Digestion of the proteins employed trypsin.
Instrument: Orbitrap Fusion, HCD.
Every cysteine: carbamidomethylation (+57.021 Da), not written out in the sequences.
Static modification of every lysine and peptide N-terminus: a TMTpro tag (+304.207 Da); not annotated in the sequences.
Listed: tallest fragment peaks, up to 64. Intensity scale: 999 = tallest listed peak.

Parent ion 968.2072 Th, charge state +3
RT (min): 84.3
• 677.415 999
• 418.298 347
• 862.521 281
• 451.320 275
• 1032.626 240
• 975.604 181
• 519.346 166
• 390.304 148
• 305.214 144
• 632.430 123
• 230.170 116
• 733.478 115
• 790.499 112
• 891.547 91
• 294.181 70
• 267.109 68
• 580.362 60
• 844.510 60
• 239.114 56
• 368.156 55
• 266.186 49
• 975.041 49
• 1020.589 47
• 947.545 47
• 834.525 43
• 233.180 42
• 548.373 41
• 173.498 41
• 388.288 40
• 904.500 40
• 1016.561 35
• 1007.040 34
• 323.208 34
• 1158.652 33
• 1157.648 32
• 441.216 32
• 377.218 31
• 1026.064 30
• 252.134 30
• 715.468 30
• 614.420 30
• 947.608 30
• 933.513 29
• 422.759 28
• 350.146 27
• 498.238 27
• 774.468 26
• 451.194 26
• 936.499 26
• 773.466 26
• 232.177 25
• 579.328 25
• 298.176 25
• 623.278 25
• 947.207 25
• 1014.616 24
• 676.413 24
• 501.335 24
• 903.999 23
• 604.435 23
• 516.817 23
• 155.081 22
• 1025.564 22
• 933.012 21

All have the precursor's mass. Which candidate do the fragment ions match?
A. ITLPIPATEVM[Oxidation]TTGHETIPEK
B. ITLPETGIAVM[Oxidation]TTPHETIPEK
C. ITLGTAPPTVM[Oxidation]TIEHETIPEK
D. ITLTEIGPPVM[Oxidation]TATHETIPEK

D

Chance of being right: 99%
Fragment assignments: internal-GP = 155.081, internal-TH = 239.114, internal-GPP = 252.134, internal-HE = 267.109, internal-PPV = 294.181, whole tag = 305.214, internal-THE-H2O = 350.146, internal-THE = 368.156, a1+ = 390.304, b1+ = 418.298, internal-PPVM[Oxidation] = 441.216, y1+ = 451.320, b2-H2O+ = 501.335, b2+ = 519.346, y7++ = 579.328, y2+ = 580.362, a3+ = 604.435, b3-H2O+ = 614.420, b3+ = 632.430, y3+ = 677.415, b4-H2O+ = 715.468, b4+ = 733.478, y4-NH3+ = 773.466, y4+ = 790.499, a5+ = 834.525, b5-H2O+ = 844.510, b5+ = 862.521, y5+ = 891.547, b15-H2O++ = 933.012, b15-H2O++ M+1 = 933.513, a6+ = 947.608, b6+ = 975.604, b7-H2O+ = 1014.616, y6+ = 1020.589, b7+ = 1032.626, y7+ = 1157.648, y7+ M+1 = 1158.652